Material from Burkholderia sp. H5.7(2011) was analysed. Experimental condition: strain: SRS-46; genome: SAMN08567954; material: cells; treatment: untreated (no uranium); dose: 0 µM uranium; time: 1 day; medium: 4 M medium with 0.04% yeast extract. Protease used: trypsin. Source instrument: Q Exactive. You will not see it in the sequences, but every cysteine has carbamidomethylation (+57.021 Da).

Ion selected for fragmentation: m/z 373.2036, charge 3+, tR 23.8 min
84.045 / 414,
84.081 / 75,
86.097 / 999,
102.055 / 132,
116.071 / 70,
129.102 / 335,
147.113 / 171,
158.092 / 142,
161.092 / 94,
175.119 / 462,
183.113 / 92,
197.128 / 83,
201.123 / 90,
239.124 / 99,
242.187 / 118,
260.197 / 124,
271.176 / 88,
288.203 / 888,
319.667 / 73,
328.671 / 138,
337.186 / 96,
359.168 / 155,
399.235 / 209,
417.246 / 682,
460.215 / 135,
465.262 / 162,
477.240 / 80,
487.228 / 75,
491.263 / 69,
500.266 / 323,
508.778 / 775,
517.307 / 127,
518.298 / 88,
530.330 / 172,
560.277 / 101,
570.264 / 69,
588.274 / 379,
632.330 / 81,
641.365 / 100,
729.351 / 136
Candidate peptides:
- TSRDQLEIR [0.99]
Precursor error: +0.2 ppm; From protein: Small ribosomal subunit protein uS10 (rpsJ, A0A081V0Y7)
Interpreted peaks: 86.097 = imm L/I; 288.203 = y2; 508.778 = y8++; 417.246 = y3; 175.119 = y1; 84.045 = imm E-H2O; 588.274 = b5; 500.266 = y8-NH3++; 399.235 = y3-H2O; 530.330 = y4; 465.262 = y7++; 359.168 = SRD internal; 158.092 = y1-NH3; 460.215 = b4; 102.055 = imm E; 560.277 = a5; 641.365 = y5-NH3; 161.092 = a2; 271.176 = y2-NH3; 487.228 = SRDQ internal; 570.264 = b5-H2O